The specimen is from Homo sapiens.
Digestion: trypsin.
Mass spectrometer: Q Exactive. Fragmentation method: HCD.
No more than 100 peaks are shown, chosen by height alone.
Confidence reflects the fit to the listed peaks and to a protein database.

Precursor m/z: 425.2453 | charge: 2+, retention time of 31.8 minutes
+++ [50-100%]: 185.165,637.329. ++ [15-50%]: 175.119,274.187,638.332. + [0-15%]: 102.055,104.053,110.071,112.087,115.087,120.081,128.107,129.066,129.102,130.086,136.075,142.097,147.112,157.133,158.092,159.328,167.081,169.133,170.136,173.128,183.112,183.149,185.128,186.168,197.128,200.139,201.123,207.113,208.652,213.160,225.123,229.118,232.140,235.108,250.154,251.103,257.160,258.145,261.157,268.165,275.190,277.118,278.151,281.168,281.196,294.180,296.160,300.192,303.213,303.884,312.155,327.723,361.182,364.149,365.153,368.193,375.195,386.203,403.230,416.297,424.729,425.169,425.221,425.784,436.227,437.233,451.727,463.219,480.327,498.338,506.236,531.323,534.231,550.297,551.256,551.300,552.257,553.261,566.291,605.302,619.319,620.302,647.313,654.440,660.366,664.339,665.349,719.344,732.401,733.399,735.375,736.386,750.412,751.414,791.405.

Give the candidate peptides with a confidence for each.
1) VISFEVR | 0.99

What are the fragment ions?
[(637.329, "y5"), (185.165, "a2"), (638.332, "y5 13C"), (274.187, "y2"), (175.119, "y1"), (750.412, "y6"), (213.160, "b2"), (550.297, "y4"), (403.230, "y3"), (364.149, "int SFE"), (235.108, "int SF"), (207.113, "int SF-CO"), (257.160, "y2-NH3"), (158.092, "y1-NH3"), (186.168, "a2 13C"), (120.081, "imm(F)"), (751.414, "y6 13C"), (201.123, "int IS"), (102.055, "imm(E)"), (619.319, "y5-H2O"), (620.302, "y5-NH3"), (732.401, "y6-H2O"), (386.203, "y3-NH3"), (275.190, "y2 13C"), (551.300, "y4 13C"), (173.128, "int IS-CO"), (229.118, "int EV"), (300.192, "b3"), (277.118, "int FE"), (463.219, "int SFEV"), (183.112, "int IS-H2O"), (733.399, "y6-H2O 13C"), (112.087, "imm(R-NH3)"), (365.153, "int SFE 13C")]

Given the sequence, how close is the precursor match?
The theoretical m/z is 425.2451, which gives an error of +0.5 ppm.

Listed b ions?
b2 and b3.

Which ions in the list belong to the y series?
y1, y2, y3, y4, y5 and y6.

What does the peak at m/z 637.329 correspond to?
The peak at m/z 637.329 is assigned to y5, which represents the last 5 residues (SFEVR), charge 1+.